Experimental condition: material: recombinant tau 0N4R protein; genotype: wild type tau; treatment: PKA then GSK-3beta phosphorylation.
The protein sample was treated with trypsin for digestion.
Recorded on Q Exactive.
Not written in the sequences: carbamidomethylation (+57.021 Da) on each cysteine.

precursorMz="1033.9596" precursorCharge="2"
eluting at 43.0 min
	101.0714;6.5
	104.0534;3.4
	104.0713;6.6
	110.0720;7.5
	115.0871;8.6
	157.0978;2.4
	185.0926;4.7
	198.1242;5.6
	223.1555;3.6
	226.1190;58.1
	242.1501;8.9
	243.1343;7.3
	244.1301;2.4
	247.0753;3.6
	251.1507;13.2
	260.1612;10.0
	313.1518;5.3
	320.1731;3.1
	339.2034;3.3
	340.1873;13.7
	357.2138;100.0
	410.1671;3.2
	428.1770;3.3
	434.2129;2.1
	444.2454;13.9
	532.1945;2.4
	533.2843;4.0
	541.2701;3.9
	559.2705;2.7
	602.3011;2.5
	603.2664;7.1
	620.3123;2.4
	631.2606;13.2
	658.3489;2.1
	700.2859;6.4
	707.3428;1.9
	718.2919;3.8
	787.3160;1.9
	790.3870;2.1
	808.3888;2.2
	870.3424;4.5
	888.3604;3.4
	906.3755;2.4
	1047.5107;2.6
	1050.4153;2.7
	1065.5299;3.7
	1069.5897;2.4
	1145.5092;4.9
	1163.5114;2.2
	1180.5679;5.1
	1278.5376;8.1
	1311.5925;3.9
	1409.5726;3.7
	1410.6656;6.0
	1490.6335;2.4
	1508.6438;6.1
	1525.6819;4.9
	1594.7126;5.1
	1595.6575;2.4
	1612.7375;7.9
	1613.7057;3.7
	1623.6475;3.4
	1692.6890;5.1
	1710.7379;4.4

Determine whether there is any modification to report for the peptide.
Yes. Modification list: phosphorylation on S3.

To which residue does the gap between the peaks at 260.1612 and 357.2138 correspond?
Spacing 97.0526 -> proline (P), residue mass 97.0528.

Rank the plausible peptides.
{"HLS(ph)NVSSTGSIDMVDSPQL": 0.99}

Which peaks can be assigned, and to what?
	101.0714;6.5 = Imm-Q
	104.0534;3.4 = Imm-M
	104.0713;6.6 = ?
	110.0720;7.5 = Imm-H
	115.0871;8.6 = ?
	157.0978;2.4 = internal SP-CO
	185.0926;4.7 = internal SP
	198.1242;5.6 = internal PQ-CO
	223.1555;3.6 = a2
	226.1190;58.1 = internal PQ
	242.1501;8.9 = y2-H2O
	243.1343;7.3 = y2-NH3
	244.1301;2.4 = ?
	247.0753;3.6 = internal DM
	251.1507;13.2 = b2
	260.1612;10.0 = y2
	313.1518;5.3 = internal SPQ
	320.1731;3.1 = b3-H3PO4
	339.2034;3.3 = y3-H2O
	340.1873;13.7 = y3-NH3
	357.2138;100.0 = y3
	410.1671;3.2 = ?
	428.1770;3.3 = internal DSPQ
	434.2129;2.1 = b4-H3PO4
	444.2454;13.9 = y4
	532.1945;2.4 = b4
	533.2843;4.0 = b5-H3PO4
	541.2701;3.9 = ?
	559.2705;2.7 = y5
	602.3011;2.5 = ?
	603.2664;7.1 = a5
	620.3123;2.4 = b6-H3PO4
	631.2606;13.2 = b5
	658.3489;2.1 = y6
	700.2859;6.4 = b6-H2O
	707.3428;1.9 = b7-H3PO4
	718.2919;3.8 = b6
	787.3160;1.9 = b7-H2O
	790.3870;2.1 = ?
	808.3888;2.2 = b8-H3PO4
	870.3424;4.5 = ?
	888.3604;3.4 = b8-H2O
	906.3755;2.4 = b8
	1047.5107;2.6 = ?
	1050.4153;2.7 = b10
	1065.5299;3.7 = b11-H3PO4
	1069.5897;2.4 = ?
	1145.5092;4.9 = b11-H2O
	1163.5114;2.2 = b11
	1180.5679;5.1 = b12-H3PO4
	1278.5376;8.1 = b12
	1311.5925;3.9 = b13-H3PO4
	1409.5726;3.7 = b13
	1410.6656;6.0 = b14-H3PO4
	1490.6335;2.4 = b14-H2O
	1508.6438;6.1 = b14
	1525.6819;4.9 = b15-H3PO4
	1594.7126;5.1 = ?
	1595.6575;2.4 = ?
	1612.7375;7.9 = b16-H3PO4
	1613.7057;3.7 = ?
	1623.6475;3.4 = ?
	1692.6890;5.1 = b16-H2O
	1710.7379;4.4 = ?

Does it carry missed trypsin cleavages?
No site was missed.

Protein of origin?
Microtubule-associated protein tau (MAPT, P10636), residues 724 to 742.

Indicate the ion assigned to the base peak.
At m/z 357.2138: y3, corresponding to the last 3 residues (PQL), charge 1+.

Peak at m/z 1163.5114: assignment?
The peak at m/z 1163.5114 belongs to b11, i.e. the first 11 residues (HLSNVSSTGSI), charge 1+.